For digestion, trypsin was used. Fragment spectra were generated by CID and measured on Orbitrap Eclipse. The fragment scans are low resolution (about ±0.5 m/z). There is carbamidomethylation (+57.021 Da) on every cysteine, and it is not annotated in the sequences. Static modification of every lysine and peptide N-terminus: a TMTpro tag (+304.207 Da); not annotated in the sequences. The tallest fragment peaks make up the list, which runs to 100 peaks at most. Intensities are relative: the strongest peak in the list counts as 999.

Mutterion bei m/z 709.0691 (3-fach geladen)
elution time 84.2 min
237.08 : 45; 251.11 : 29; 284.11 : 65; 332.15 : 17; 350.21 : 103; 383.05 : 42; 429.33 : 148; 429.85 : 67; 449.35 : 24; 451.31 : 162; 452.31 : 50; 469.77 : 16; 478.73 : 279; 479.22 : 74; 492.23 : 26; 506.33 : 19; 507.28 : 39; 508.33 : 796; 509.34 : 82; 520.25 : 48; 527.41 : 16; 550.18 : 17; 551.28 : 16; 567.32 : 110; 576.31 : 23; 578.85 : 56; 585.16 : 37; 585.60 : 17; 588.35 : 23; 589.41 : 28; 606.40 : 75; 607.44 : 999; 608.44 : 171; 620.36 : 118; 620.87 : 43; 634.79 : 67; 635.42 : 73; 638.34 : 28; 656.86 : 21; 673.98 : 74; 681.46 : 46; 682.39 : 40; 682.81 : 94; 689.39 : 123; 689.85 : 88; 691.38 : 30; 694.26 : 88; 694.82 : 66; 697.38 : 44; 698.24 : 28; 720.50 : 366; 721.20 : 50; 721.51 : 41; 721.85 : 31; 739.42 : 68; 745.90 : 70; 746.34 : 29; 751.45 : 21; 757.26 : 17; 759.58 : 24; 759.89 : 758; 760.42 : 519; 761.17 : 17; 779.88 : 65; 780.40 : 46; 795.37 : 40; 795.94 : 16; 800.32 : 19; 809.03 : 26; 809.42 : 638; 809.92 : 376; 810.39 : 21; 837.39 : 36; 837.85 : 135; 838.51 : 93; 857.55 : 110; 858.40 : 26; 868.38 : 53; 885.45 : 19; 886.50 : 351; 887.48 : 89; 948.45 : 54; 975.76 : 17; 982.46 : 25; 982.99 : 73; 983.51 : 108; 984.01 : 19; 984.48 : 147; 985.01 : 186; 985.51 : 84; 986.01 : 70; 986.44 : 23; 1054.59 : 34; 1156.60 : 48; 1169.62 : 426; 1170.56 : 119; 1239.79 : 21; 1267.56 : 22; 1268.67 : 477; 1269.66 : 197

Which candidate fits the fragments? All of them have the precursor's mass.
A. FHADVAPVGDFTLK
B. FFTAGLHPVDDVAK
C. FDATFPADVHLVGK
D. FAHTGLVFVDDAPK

FDATFPADVHLVGK, labeled C.

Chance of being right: 99%
Annotated peaks: y(3) = 607.44, y(2) = 508.33, b(11)++ = 759.89, b(12)++ = 809.42, b(9) = 1268.67, b(8) = 1169.62, y(4) = 720.50, b(5) = 886.50, y(6)++ = 478.73, b(9) isotope = 1269.66, y(3) isotope = 608.44, y(1) = 451.31, y(5)++ = 429.33, b(13)++ or y(13)++ = 837.85, b(8) isotope = 1170.56, y(9)++ or b(3)-H2O = 620.36, b(2) = 567.32, y(5) = 857.55, b(6) = 983.51, b(5) isotope = 887.48, y(10)++ or b(10)-H2O++ = 694.26, y(2) isotope = 509.34, b(4) = 739.42, b(9)++ = 634.79, b(7) = 1054.59, y(3)-H2O = 589.41, b(3) = 638.34, y(5) isotope = 858.40, y(9) = 1239.79